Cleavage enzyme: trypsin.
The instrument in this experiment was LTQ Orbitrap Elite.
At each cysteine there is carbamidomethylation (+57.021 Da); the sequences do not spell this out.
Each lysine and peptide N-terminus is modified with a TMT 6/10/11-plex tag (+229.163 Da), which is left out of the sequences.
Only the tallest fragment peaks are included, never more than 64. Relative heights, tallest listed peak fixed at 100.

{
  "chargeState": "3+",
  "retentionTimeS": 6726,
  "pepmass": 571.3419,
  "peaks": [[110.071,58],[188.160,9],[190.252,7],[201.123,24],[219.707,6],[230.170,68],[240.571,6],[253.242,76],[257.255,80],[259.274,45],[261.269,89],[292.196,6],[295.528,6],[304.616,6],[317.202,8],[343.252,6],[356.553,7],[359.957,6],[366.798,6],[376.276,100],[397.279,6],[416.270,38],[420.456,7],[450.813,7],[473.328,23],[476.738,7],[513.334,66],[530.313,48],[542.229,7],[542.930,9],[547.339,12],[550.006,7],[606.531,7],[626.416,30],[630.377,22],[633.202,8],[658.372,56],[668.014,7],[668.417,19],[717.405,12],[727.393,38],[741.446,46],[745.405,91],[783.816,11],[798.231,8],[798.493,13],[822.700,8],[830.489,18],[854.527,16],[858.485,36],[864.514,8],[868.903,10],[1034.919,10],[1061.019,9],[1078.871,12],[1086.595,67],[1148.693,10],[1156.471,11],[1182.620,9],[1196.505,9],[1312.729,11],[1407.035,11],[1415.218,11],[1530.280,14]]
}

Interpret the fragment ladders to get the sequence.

A precursor at m/z 571.3419 with charge 3+ means a neutral mass of 1711.004 Da.

y series, reading in from the C-terminus, initial value water plus a proton (19.018):
y1 376.276: +357.258 = K(+229.16)
y2 513.334: +137.058 = H
y3 626.416: +113.082 = L/I
y4 741.446: +115.030 = D
y5 854.527: +113.081 = L/I
From: last y ion; to: whole peptide (MH+); difference: 857.48 = an unread stretch

b ladder from the N-terminus, baseline proton = 1.007:
b1 317.202: +316.195 = S with the terminal +229.16
b2 416.270: +99.068 = V
b3 530.313: +114.043 = N
b4 658.372: +128.059 = Q
b5 745.405: +87.033 = S
b6 858.485: +113.080 = L/I
b8 1086.595: +228.110 = possibly D + L/I, or E + V, or M + P
MH+ - H2O - last b ion: 607.41 = an unread stretch

Sequence matched: SVNQSLLDLHK (theoretical mass 1711.003 Da). Caveat: nothing in these steps tells L from I.

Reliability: 99%
What each peak is: 376.276 y1, 513.334 y2, 626.416 y3, 741.446 y4, 854.527 y5, 317.202 b1, 416.270 b2, 530.313 b3, 658.372 b4, 745.405 b5, 858.485 b6, 1086.595 b8, 727.393 b5-H2O, 630.377 a4, 717.405 a5, 830.489 a6, 201.123 internal-SL, 110.071 imm H, 230.170 intact tag